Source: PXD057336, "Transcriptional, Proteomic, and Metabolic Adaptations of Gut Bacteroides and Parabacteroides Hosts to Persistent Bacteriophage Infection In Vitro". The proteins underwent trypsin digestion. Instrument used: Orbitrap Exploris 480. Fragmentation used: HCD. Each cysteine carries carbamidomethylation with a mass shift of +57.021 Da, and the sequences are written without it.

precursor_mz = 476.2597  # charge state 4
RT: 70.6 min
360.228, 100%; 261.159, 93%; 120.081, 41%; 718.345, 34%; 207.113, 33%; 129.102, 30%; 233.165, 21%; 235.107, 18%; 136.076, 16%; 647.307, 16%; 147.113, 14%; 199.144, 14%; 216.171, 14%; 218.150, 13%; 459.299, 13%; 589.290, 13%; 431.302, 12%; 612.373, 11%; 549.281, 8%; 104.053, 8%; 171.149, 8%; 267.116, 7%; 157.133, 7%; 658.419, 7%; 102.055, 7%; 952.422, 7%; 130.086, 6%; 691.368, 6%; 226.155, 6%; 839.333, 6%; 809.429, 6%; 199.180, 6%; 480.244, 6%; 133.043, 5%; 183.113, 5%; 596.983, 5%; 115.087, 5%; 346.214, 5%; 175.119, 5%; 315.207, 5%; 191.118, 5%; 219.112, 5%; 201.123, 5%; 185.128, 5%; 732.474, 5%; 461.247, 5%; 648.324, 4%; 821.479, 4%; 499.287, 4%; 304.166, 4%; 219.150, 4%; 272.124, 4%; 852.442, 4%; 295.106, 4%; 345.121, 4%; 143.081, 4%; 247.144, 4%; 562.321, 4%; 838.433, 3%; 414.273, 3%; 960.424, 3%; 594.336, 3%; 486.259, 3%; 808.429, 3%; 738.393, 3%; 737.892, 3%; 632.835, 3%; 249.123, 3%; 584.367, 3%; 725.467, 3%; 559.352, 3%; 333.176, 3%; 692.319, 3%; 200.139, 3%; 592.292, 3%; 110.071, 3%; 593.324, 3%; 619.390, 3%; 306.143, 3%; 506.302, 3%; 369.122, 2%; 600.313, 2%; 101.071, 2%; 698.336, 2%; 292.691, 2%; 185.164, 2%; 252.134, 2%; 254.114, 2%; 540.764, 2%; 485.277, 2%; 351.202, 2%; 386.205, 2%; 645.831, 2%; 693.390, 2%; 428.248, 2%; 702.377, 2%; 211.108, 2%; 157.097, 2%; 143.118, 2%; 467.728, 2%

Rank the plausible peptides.
LADKALLPKIDDEFDAK (0.99)

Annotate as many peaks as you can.
147.11 (y1); 218.15 (y2); 333.18 (y3); 480.24 (y4); 839.33 (y7); 952.42 (y8); 540.76 (y9^2+); 589.29 (y10^2+); 645.83 (y11^2+); 702.38 (y12^2+); 737.89 (y13^2+); 596.98 (y16^3+); 185.13 (b2); 428.25 (b4); 499.29 (b5); 612.37 (b6); 129.10 (y1-18); 130.09 (y1-17); 200.14 (y2-18); 201.12 (y2-17); 157.13 (a2); 102.06 (imm E); 120.08 (imm F); 738.39 (y13^2+ isotope)

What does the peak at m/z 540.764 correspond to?
The annotation at m/z 540.764 is y9^2+, which stands for the last 9 residues (KIDDEFDAK), charge 2+.

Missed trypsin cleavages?
Missed after K4 and K9; count 2.

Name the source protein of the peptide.
DNA-directed RNA polymerase subunit beta (rpoB, A0A4Q5HJ40, Bacteroides intestinalis), residues 912 to 928.

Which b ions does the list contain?
b2, b4, b5 and b6.